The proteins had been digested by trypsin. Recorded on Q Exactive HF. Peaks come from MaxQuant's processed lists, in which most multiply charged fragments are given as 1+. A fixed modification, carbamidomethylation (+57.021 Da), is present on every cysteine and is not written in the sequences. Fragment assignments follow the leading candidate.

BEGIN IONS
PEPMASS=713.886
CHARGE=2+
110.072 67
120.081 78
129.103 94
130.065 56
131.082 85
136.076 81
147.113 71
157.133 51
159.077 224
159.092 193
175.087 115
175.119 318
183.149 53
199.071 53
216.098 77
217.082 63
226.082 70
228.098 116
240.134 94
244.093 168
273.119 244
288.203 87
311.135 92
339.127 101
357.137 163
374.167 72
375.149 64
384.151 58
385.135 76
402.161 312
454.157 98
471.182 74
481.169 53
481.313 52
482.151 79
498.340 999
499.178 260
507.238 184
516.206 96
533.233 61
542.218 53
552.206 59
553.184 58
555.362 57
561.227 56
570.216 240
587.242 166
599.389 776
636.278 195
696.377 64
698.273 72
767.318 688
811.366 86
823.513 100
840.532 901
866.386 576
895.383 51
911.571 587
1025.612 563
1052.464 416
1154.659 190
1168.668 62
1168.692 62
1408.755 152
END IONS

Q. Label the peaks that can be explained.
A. 131.082 -> a2, 159.077 -> b2, 175.119 -> y1, 216.098 -> internal NE-CO, 226.082 -> internal NE-H2O, 244.093 -> internal NE, 273.119 -> b3, 288.203 -> y2, 374.167 -> a4, 384.151 -> b4-H2O, 385.135 -> b4-NH3, 402.161 -> b4, 481.313 -> y4-NH3, 498.340 -> y4, 499.178 -> b5-NH3, 516.206 -> b5, 570.216 -> b6-NH3, 587.242 -> b6, 599.389 -> y5, 698.273 -> b7-NH3, 811.366 -> b8-NH3, 823.513 -> y7-NH3, 840.532 -> y7, 911.571 -> y8, 1025.612 -> y9, 1154.659 -> y10

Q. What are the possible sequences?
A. TGNENAQLTPLLR
P(correct): 99%
Also possible: -

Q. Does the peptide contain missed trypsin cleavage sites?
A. Zero.

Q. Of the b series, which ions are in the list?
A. b2, b3, b4, b5 and b6.

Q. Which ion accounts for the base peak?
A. That's y4 at m/z 498.340, in other words the last 4 residues (PLLR), charge 1+.

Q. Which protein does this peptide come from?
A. Mitochondrial adenine nucleotide transporter ADNT1 (ADNT1, O04619), residues 132 to 144; it is shared, with other genes numbering 1.